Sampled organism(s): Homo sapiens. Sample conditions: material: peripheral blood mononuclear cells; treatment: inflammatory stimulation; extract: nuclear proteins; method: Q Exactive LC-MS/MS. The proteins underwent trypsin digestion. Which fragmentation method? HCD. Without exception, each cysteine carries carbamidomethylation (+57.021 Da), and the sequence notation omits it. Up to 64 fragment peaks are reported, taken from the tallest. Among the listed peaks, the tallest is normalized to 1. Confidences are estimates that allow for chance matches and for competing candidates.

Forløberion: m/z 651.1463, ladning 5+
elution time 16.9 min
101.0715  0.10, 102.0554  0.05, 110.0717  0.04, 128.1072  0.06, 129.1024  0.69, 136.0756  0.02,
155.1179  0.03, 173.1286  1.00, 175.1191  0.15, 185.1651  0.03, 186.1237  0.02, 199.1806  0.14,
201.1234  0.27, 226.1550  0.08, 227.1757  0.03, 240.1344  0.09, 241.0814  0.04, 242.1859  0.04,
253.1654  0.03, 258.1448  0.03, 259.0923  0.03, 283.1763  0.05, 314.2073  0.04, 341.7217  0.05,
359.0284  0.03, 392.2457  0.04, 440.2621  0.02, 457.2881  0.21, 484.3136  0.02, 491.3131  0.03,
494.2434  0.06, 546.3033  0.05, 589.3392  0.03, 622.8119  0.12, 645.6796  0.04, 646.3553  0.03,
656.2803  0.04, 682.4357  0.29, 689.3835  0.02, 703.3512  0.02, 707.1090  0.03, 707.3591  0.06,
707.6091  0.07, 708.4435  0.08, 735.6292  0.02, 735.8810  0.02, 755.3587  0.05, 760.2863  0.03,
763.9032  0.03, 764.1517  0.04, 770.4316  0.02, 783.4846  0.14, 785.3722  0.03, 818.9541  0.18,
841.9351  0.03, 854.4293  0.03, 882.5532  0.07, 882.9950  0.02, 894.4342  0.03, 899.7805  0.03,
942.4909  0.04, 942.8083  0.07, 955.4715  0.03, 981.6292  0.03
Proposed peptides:
- TVIIKEEEEDTAEKPGKEEDVVTPKPGKR (prob. 0.99)
Modifications: none
Elemental formula: C140H235N37O51
Calculated monoisotopic mass: 3250.6933 Da
Precursor mass error: +0.6 ppm
Cleavages seen: 13 of 28
Protein match: Mediator of DNA damage checkpoint protein 1 (MDC1, Q14676)
Species: Homo sapiens
Measured neutral mass: 3250.695 Da
Order not shown by the fragments: T1-V2, I4-K5, E6-D10, T11-E13, G16-D20, P24-K25, P26-K28
What each peak is: 102.0554 Imm-E | 173.1286 a2 | 175.1191 y1 | 186.1237 internal GK | 199.1806 internal II-CO | 201.1234 b2 | 226.1550 internal KP | 227.1757 internal II | 240.1344 internal KE-H2O | 241.0814 internal EE-H2O | 242.1859 internal IK | 258.1448 internal KE | 259.0923 internal EE | 283.1763 internal KPG | 314.2073 b3 | 341.7217 y6^2 | 392.2457 y7^2 | 440.2621 y4-NH3 | 457.2881 y4 | 484.3136 internal IIKE | 491.3131 y9^2 | 546.3033 y15^3 | 682.4357 y6 | 689.3835 y19^3 | 770.4316 y14^2 | 783.4846 y7 | 818.9541 y15^2 | 882.5532 y8 | 882.9950 y16^2 | 899.7805 y24^3 | 981.6292 y9